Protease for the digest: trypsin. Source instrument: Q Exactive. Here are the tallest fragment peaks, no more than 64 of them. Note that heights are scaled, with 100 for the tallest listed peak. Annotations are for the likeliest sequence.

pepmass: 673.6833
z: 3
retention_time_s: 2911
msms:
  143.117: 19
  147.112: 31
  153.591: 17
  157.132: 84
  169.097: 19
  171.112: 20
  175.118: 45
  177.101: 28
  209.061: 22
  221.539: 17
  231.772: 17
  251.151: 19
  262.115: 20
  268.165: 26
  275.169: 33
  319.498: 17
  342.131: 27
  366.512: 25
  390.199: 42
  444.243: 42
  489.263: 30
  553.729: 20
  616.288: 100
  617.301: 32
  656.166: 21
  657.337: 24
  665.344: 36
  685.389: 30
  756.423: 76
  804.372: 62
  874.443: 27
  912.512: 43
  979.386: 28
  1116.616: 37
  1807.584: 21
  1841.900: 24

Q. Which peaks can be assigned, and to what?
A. VA-CO internal at 143.117 | y1 at 147.112 | VA internal at 171.112 | PVA internal at 268.165 | y3 at 275.169 | PED internal at 342.131 | y4 at 390.199 | b5 at 489.263 | y6 at 616.288 | b7 at 685.389 | b8 at 756.423 | y8 at 804.372 | b10 at 912.512 | b12 at 1116.616

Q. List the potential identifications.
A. KATSTPVAVGFGVSTPEDAGK
Estimated confidence: 0.99

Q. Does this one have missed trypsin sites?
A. 1 missed: after K1.